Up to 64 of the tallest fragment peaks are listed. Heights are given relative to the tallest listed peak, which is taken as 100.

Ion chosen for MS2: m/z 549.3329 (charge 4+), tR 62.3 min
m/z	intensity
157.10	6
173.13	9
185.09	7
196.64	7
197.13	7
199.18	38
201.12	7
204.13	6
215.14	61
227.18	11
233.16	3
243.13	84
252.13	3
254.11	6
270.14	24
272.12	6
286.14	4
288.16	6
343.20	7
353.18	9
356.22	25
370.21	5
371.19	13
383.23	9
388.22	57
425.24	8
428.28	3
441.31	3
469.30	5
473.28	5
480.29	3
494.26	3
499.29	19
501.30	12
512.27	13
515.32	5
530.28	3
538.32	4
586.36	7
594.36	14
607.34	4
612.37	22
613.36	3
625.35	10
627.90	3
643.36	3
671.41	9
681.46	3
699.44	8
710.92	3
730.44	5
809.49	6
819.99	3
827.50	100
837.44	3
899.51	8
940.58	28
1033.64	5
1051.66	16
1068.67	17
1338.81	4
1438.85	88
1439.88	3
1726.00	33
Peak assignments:
- y2, 204.13
- y4, 388.22
- y5, 501.30
- y7, 730.44
- y8, 827.50
- y9, 940.58
- y10, 1068.67
- y12 2+, 627.90
- y13 2+, 671.41
- y14, 1438.85
- y14 3+, 480.29
- y16 2+, 819.99
- y17, 1726.00
- b2, 243.13
- b3, 356.22
- b4, 469.30
- b6, 643.36
- y4-H2O, 370.21
- y4-NH3, 371.19
- y6-NH3, 612.37
- y8-H2O, 809.49
- y10-NH3, 1051.66
- y14-H2O 2+, 710.92
- b5-H2O, 538.32
- b6-H2O, 625.35
- a2, 215.14
- a4, 441.31
- int. PS-CO, 157.10
- int. IS-CO, 173.13
- int. PS, 185.09
- int. II-CO, 199.18
- int. IS, 201.12
- int. II, 227.18
- int. PSS-H2O, 254.11
- int. ISS-H2O, 270.14
- int. PSS, 272.12
- int. ISS, 288.16
- int. SVKI, 428.28
Ranked matches:
1. LEIISSIPSSVKIPTKLPSGK	99%
Modified residues: none
Monoisotopic mass: 2193.2984 Da
Mass error: +1.9 ppm
Intensity explained: 82%
Cleavages seen: 15 of 20
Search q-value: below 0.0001
Order not fixed by the main ion series: L1-E2, S10-V11, T15-K16, P18-S19, G20-K21

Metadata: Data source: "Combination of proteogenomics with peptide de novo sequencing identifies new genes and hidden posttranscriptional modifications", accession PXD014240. In terms of species, the sample is from Sordaria macrospora. Experimental condition: strain: R19027 (wild type); genotype: wild type; genome: PRJNA391581; material: mycelium; time: 7 days; medium: BMM liquid medium; method: trypsin digestion, pH 8. The proteins were cleaved with trypsin.